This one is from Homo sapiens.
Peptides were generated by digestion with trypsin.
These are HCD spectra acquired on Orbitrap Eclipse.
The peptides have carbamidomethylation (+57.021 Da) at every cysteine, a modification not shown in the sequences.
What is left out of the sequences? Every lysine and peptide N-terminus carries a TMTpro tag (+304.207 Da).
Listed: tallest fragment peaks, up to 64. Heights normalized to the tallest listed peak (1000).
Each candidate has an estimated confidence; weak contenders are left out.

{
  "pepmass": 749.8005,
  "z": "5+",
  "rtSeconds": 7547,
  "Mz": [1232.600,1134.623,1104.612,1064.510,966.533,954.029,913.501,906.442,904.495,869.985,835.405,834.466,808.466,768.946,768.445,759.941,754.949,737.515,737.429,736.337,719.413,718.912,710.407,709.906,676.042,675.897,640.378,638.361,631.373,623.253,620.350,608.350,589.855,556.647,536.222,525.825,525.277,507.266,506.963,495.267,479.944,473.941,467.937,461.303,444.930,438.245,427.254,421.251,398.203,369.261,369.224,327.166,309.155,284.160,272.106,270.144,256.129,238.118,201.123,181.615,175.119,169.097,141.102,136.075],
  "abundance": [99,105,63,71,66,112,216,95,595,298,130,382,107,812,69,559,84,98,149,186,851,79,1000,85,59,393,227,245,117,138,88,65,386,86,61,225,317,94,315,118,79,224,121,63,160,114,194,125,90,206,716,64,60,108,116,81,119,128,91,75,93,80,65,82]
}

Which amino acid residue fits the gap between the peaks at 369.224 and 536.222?
Gap 166.998: serine (S) with phosphorylation, residue mass 166.998.

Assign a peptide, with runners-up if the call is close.
KPSEQTASVMASVTSLLSSPASAAVLSS[Phospho]PPR 0.99

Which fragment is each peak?
141.102 int. PA-CO, 169.097 int. PA, 175.119 y1, 201.123 int. VT, 238.118 int. SPA-H2O, 256.129 int. SPA, 327.166 int. PASA, 369.224 y3, 369.261 b1 2+, 398.203 int. PASAA, 438.245 y4-H3PO4, 461.303 b3 2+, 525.277 y5-H3PO4, 525.825 b4 2+, 536.222 y4, 589.855 b5 2+, 623.253 y5, 631.373 b6-H2O 2+, 638.361 y6-H3PO4, 640.378 b6 2+, 675.897 b7 2+, 710.407 b8-H2O 2+, 719.413 b8 2+, 736.337 y6, 737.429 y7-H3PO4, 737.515 b1, 759.941 b9-H2O 2+, 768.946 b9 2+, 808.466 y8-H3PO4, 834.466 b10 2+, 835.405 y7, 869.985 b11 2+, 904.495 b12-H2O 2+, 906.442 y8, 913.501 b12 2+, 954.029 b13-H2O 2+, 966.533 y10-H3PO4, 1064.510 y10, 1104.612 b16-H2O 2+, 1134.623 y12-H3PO4, 1232.600 y12

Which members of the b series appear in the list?
b1, b3, b4, b5, b6, b7, b8, b9, b10, b11 and b12.

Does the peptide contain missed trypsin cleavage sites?
No missed cleavages.